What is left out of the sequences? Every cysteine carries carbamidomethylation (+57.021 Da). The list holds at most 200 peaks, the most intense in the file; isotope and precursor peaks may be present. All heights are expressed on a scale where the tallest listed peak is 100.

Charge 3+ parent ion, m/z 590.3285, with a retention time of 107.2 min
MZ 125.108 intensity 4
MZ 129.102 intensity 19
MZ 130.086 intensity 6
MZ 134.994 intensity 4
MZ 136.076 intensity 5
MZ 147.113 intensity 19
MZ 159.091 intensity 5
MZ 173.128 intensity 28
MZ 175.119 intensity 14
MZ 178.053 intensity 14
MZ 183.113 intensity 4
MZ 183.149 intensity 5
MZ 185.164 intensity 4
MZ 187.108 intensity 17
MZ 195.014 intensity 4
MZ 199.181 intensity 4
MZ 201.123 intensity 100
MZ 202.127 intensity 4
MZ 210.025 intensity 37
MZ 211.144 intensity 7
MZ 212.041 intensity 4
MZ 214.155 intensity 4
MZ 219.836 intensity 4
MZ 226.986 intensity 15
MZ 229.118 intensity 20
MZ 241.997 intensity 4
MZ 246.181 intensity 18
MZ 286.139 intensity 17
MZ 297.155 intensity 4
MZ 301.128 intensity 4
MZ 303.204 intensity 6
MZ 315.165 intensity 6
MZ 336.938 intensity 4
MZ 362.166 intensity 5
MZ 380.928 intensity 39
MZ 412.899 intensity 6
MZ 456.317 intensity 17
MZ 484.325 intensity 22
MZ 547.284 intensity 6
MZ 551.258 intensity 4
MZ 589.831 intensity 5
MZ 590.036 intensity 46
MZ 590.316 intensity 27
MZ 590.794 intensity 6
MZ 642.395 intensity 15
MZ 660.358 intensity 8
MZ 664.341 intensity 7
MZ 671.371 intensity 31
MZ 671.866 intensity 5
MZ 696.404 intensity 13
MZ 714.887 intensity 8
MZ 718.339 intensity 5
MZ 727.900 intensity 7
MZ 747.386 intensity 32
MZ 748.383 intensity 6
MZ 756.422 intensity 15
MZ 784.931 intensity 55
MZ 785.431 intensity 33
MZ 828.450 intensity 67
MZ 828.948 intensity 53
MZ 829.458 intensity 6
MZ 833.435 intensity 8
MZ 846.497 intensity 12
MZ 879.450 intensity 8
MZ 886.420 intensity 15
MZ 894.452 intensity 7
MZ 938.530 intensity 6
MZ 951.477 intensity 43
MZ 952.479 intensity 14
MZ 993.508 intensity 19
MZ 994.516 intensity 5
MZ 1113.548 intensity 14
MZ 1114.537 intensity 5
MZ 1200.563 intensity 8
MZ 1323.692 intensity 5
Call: LSGGIGSWRGDNLPLVK
Confidence: confident
Other contenders: none
PTMs: none
Molecular formula: C79H129N23O23
Calculated mass: 1767.9632 Da
Error: +0.3 ppm
Cleavages seen: 9 of 16
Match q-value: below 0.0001
Taxon: Pseudomonas aeruginosa
Measured neutral mass: 1767.964 Da
Stretches of unproven order: G6-N12, P14-L15
Fragment assignments: 147.113 (y1), 246.181 (y2), 456.317 (y4), 671.371 (y12^2+), 727.900 (y13^2+), 756.422 (y14^2+), 784.931 (y15^2+), 828.450 (y16^2+), 201.123 (b2), 315.165 (b4), 1200.563 (b12), 129.102 (y1-H2O), 130.086 (y1-NH3), 183.113 (b2-H2O), 297.155 (b4-H2O), 173.128 (a2), 183.149 (LP-CO internal), 211.144 (LP internal), 159.091 (immonium W), 202.127 (b2 M+1), 785.431 (y15^2+ M+1), 828.948 (y16^2+ M+1)
Probable second peptide in the scan: DLGFSLDEVGK [z=2] - 229.118 (b2), 286.139 (b3), 303.204 (y3), 660.358 (y6), 747.386 (y7), 894.452 (y8), 951.477 (y9)

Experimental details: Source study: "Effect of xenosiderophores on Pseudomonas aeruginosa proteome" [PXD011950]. The sample analysed here came from Pseudomonas aeruginosa PAO1. Sample conditions: strain: PAO1; material: cell lysate; medium: iron-starvation medium. The proteins had been digested by trypsin. Data acquired on Q Exactive.